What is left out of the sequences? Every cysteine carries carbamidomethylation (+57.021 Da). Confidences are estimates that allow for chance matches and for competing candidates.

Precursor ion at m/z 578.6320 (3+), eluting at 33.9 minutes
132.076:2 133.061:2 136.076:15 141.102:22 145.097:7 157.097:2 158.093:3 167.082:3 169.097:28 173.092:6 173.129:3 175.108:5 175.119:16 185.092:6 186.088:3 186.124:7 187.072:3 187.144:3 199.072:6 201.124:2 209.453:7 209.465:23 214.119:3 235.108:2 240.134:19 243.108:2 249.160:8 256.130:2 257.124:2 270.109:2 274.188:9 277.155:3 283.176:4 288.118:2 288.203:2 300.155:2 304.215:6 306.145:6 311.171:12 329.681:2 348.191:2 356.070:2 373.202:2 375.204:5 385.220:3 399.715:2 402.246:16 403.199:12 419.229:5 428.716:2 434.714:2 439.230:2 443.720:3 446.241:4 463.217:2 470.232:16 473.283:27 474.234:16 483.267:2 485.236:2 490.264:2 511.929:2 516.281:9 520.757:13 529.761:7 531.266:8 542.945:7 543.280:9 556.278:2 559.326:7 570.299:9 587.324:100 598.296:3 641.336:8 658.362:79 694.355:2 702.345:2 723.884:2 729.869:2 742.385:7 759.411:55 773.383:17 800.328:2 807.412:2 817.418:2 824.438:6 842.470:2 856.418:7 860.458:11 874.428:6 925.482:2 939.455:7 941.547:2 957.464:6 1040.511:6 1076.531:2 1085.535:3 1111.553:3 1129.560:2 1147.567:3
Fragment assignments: {"imm(Y)": 136.076, "a2": 141.102, "TA-CO internal": 145.097, "y1-NH3": 158.093, "b2": 169.097, "TA internal": 173.092, "y1": 175.119, "AN internal": 186.088, "AD internal": 187.072, "AY internal": 235.108, "b3": 240.134, "YI-CO internal": 249.160, "ANA internal": 257.124, "ADT-H2O internal": 270.109, "y2": 274.188, "YI internal": 277.155, "a4": 283.176, "ADT internal": 288.118, "IAD internal": 300.155, "AAY internal": 306.145, "b4": 311.171, "y6²⁺": 329.681, "AYI internal": 348.191, "y3-NH3": 385.220, "y3": 402.246, "PAAY internal": 403.199, "AAYI internal": 419.229, "a5": 446.241, "YIAD internal": 463.217, "y4": 473.283, "b5": 474.234, "PAAYI internal": 516.281, "y10-H2O²⁺": 529.761, "a6": 559.326, "y5-NH3": 570.299, "b6": 587.324, "y6-NH3": 641.336, "b7": 658.362, "y7-NH3": 742.385, "y7": 759.411, "b8": 773.383, "b9-H2O": 856.418, "y8": 860.458, "b9": 874.428, "b10-H2O": 957.464, "b11": 1076.531, "b12-H2O": 1129.560, "b12": 1147.567}
Proposed peptide: APAAYIADTTTANAQVR, very strong
Modified residues: none
Elemental formula: C74H120N22O26
Monoisotopic mass: 1732.8744 Da
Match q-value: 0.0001
Species: Synechocystis sp.
Measured neutral mass: 1732.874 Da

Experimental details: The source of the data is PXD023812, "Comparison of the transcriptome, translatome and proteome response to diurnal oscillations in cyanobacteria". The sample is from Synechocystis sp. PCC 6803 substr. GT-I. Sample conditions: strain: PCC 6803 substrain GT-I; material: cells; medium: BG-11; setting: turbidostat photobioreactor, artificial day-night light regime, 7% CO2. Digestion: trypsin. Instrument: Q Exactive HF (fragmentation by HCD).